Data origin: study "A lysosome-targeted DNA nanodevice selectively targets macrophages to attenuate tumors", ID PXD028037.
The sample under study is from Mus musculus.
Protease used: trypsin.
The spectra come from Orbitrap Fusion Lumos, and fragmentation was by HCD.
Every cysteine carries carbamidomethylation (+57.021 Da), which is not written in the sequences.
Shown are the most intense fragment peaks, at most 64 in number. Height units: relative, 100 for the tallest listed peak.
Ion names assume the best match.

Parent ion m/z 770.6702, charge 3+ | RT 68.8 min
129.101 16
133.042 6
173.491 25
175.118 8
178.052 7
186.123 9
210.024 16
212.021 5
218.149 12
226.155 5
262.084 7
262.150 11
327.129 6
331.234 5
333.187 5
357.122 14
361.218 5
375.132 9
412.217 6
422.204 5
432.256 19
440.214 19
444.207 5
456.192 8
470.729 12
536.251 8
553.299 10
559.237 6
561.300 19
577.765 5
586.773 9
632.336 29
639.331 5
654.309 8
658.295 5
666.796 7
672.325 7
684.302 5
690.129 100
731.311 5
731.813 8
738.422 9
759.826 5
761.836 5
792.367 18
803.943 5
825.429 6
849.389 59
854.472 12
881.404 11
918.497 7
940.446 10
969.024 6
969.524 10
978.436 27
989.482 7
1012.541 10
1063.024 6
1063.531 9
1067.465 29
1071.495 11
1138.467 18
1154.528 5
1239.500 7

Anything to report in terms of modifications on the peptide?
No, nothing to report.

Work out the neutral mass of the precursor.
(m/z − 1.00728) × 3 = 2308.989 Da.

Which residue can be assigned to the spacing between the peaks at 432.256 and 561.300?
A difference of 129.044 is observed; it matches glutamate (E), residue mass 129.043.

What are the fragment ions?
175.118 -> y1 +R; 262.150 -> y2 +S; 361.218 -> y3 +V; 432.256 -> y4 +A; 561.300 -> y5 +E; 632.336 -> y6 +A; 792.367 -> y7 +C; 849.389 -> y8 +G; 978.436 -> y9 +E; 1138.467 -> y10 +C; 1239.500 -> y11 +T; 226.155 -> b2 +PK; 639.331 -> b5 +HEF; 825.429 -> b7 +SV; 940.446 -> b8 +D; 470.729 -> b8 2+; 1071.495 -> b9 +M; 536.251 -> b9 2+; 586.773 -> b10 2+ +T; 666.796 -> b11 2+ +C; 731.311 -> b12 2+ +E; 759.826 -> b13 2+ +G; 1154.528 -> b10-H2O; 577.765 -> b10-H2O 2+; 262.084 -> int(TC); 133.042 -> immonium C(cam); 731.813 -> b12 2+ isotope

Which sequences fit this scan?
#1 PKHEFSVDMTCEGCAEAVSR, probability 0.99

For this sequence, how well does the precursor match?
The calculated m/z comes out at 770.6698, for an error of +0.6 ppm.

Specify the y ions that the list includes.
y1, y2, y3, y4, y5, y6, y7, y8, y9, y10 and y11.